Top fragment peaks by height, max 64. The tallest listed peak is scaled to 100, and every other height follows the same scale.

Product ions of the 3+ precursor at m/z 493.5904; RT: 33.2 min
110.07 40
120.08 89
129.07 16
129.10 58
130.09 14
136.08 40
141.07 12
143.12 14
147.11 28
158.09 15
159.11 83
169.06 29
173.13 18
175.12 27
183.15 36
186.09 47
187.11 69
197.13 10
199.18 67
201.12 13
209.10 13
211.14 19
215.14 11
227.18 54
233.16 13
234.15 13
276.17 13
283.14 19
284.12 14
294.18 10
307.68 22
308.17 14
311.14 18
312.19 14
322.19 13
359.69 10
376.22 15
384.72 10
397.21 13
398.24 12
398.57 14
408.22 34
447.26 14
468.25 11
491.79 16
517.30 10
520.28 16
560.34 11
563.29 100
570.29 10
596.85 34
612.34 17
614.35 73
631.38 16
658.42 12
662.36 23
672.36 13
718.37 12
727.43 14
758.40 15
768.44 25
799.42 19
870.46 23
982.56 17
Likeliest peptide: GQYFIAHVPGFSR
Est. probability: 99%
PTMs: none
Formula: C70H99N19O17
Calculated monoisotopic mass: 1477.7466 Da
Share of listed intensity explained: 30%
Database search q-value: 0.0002
Measured neutral mass: 1477.749 Da
Marked peaks: 110.07 = Imm-H, 120.08 = Imm-F, 136.08 = Imm-Y, 158.09 = a2, 169.06 = b2-NH3, 175.12 = y1, 186.09 = b2, 308.17 = int AHV, 322.19 = int IAH, 563.29 = y5, 662.36 = y6, 799.42 = y7, 870.46 = y8
Probably mixed in: SVVPITLHAIAAASK (3+, m/z 493.30): 147.11 = y1, 187.11 = b2, 234.15 = y2, 376.22 = y4, 631.38 = y7, 768.44 = y8, 982.56 = y10

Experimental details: The biological material was derived from Pocillopora acuta. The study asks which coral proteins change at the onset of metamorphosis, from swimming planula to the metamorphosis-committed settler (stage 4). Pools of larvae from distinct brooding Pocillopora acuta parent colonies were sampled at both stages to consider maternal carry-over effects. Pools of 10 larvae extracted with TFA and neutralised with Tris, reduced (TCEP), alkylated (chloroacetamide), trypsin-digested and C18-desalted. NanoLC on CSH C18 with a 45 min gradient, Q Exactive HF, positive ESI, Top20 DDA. Conditions of this sample: material: whole larvae (pool of 10); time: planula larva. Digestion enzyme: trypsin. MS2 spectra: HCD, acquired on Q Exactive HF.